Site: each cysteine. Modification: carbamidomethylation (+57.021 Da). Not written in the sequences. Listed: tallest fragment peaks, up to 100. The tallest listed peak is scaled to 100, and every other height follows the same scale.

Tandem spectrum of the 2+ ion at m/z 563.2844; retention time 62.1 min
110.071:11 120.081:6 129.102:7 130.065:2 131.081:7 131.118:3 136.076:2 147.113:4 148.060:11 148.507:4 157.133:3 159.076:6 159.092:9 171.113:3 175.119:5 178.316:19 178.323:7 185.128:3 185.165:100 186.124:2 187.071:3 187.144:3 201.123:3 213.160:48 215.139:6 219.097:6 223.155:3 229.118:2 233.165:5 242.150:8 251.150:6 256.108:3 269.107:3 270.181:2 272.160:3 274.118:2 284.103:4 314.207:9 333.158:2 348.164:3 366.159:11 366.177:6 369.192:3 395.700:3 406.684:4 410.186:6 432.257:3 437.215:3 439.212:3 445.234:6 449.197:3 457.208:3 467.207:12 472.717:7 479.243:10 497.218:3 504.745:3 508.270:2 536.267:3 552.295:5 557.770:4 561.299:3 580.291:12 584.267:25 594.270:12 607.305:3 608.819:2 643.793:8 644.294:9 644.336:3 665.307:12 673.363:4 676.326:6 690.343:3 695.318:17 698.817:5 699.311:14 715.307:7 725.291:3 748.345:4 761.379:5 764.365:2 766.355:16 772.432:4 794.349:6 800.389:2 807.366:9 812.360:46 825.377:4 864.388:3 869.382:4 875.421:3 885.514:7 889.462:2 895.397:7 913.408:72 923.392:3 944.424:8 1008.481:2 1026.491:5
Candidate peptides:
#1 VITPMHLDAE | 99%
Precursor mass error: +0.6 ppm; Bond coverage: 7 of 9; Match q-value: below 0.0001; Observed mass: 1124.554 Da; Residues whose order the peaks leave open: H6-D8
Labelled peaks: 110.071 [imm(H)], 148.060 [y_1+], 159.076 [internal DA-CO], 185.165 [a_2+], 187.071 [internal DA], 187.144 [internal IT-CO], 201.123 [internal LD-CO], 213.160 [b_2+], 215.139 [internal IT], 219.097 [y_2+], 223.155 [internal HL-CO], 229.118 [internal LD], 251.150 [internal HL], 269.107 [internal MH], 314.207 [b_3+], 366.159 [internal PMH], 366.177 [internal HLD], 406.684 [y_7++], 437.215 [internal HLDA], 445.234 [b_8-H2O++], 457.208 [y_8++], 467.207 [internal TPMH], 479.243 [internal PMHL], 497.218 [internal MHLD], 504.745 [y_9-H2O++], 584.267 [y_5+], 594.270 [internal PMHLD], 665.307 [internal PMHLDA], 715.307 [y_6+], 794.349 [y_7-H2O+], 812.360 [y_7+], 889.462 [b_8-H2O+], 895.397 [y_8-H2O+], 913.408 [y_8+], 1008.481 [y_9-H2O+], 1026.491 [y_9+]

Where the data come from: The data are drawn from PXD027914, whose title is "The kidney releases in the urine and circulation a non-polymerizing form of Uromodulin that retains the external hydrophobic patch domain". Proteolytic enzyme: trypsin. MS2 fragmentation method: HCD.